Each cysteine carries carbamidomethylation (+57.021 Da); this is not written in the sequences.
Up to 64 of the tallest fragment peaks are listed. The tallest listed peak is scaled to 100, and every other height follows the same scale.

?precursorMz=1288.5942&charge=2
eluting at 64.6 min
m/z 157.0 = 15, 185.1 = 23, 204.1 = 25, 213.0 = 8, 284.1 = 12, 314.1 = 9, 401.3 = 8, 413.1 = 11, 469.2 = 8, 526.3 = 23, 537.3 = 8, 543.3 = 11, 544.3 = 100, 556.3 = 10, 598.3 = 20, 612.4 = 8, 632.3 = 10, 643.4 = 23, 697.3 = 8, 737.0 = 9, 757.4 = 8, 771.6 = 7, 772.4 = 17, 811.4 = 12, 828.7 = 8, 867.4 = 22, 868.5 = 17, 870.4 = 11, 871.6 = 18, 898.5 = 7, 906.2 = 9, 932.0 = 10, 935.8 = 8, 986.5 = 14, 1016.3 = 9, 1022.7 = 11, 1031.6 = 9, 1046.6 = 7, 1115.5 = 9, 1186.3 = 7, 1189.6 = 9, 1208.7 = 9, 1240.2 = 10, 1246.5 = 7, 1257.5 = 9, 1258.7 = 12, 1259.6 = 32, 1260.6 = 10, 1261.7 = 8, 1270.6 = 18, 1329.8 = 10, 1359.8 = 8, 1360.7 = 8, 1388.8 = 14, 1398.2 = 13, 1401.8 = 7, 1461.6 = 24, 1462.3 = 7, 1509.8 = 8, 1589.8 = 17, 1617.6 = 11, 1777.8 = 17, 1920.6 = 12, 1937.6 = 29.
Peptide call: ALVLELCCNDESGEDVEVPYVR[Label:13C(6)15N(4)] 0.99
Modifications: a heavy SILAC label on R22; Chemical formula: C102[13C]6H172N24[15N]4O40S2; Precursor error: -2.8 ppm; Explained intensity: 42%; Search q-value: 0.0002; Taxon: Homo sapiens; Residues the ladder does not order: A1-E5, L6-C7, N9-D10, S12-G13, P19-R22
Fragment annotation:
157.0  a2
185.1  y1 or b2
284.1  y2 or b3
526.3  b5
544.3  y4
643.4  y5
771.6  a7
772.4  y6
871.6  y7
986.5  y8
1115.5  y9
1259.6  y11
1260.6  y11 iso1
1388.8  y12
1461.6  b13
1617.6  y14
1777.8  y15

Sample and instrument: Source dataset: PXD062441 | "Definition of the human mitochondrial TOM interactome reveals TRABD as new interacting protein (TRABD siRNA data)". The specimen is from Homo sapiens. The study maps the human mitochondrial TOM complex interactome and identifies TRABD as a new interactor. In this dataset, HEK293 cells were treated with TRABD siRNA or non-targeting siRNA, SILAC labelled, and lysates were mixed to measure the effect of TRABD knockdown on the cellular proteome, in four biological replicates with a label switch. The peptides result from digestion with trypsin. MS2 spectra: HCD, acquired on Orbitrap Ascend. Fragment masses are of low resolution, good to about 0.5 m/z.